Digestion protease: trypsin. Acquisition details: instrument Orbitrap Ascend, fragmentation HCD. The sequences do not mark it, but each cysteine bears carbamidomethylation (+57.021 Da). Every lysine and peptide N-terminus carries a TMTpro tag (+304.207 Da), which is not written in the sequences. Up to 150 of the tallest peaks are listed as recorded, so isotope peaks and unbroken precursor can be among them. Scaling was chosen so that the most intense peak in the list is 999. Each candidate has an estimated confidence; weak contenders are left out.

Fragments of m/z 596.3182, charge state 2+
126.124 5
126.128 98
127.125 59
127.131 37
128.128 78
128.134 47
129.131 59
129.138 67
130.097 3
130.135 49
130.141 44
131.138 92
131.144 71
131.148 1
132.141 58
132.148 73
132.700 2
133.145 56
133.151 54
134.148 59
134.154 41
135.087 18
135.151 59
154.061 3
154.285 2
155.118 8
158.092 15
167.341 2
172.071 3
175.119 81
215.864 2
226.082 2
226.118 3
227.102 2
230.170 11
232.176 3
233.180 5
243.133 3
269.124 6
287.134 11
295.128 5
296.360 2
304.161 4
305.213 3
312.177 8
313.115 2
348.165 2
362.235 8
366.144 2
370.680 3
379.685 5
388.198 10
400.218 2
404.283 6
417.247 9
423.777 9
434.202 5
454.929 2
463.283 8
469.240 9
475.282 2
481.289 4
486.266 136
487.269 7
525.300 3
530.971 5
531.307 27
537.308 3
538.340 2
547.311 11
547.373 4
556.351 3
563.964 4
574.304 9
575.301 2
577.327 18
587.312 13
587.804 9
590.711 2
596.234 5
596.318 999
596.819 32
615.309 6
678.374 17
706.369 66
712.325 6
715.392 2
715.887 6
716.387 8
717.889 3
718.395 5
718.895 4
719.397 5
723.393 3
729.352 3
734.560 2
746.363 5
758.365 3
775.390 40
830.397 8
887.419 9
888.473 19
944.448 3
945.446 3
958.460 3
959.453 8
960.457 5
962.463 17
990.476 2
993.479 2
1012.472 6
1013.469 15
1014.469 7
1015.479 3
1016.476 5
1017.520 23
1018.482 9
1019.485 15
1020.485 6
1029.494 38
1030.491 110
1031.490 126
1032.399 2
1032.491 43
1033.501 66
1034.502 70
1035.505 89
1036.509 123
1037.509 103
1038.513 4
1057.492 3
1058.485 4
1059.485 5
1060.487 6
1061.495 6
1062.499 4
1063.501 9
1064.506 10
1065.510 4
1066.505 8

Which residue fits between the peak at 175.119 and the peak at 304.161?
Gap: 129.042 | Match: glutamate (E) | Residue mass: 129.043

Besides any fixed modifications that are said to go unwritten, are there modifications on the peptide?
Modified: yes (dehydration on S5).

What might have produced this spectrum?
GTNES[Dehydrated]LER, probability 0.90

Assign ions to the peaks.
126.124  tag reporter
126.128  tag reporter
127.125  tag reporter
127.131  tag reporter
128.128  tag reporter
128.134  tag reporter
129.131  tag reporter
129.138  tag reporter
130.135  tag reporter
130.141  tag reporter
131.138  tag reporter
131.144  tag reporter
131.148  tag reporter
132.141  tag reporter
132.148  tag reporter
133.145  tag reporter
133.151  tag reporter
134.148  tag reporter
134.154  tag reporter
135.151  tag reporter
158.092  y(1)-NH3
175.119  y(1)
287.134  y(2)-NH3
304.161  y(2)
305.213  whole tag
313.115  int. NES[Dehydrated]
362.235  b(1)
400.218  y(3)-NH3
417.247  y(3)
463.283  b(2)
469.240  y(4)-NH3
486.266  y(4)
487.269  y(4) iso1
577.327  b(3)
587.312  precursor-H2O^2
587.804  precursor-NH3^2
596.318  precursor^2
596.819  precursor^2 iso1
615.309  y(5)
678.374  a(4)
706.369  b(4)
712.325  y(6)-NH3
729.352  y(6)
758.365  b(5)-NH3
775.390  b(5)
830.397  y(7)
888.473  b(6)
1017.520  b(7)

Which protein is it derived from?
Vimentin (VIM, P08670), residues 335 to 342; number of other genes with the same peptide: 1.

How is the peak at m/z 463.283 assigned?
The signal at m/z 463.283 corresponds to b(2), namely the first 2 residues (GT), charge 1+.

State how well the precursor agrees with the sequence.
The theoretical m/z is 596.3181, which gives an error of +0.2 ppm.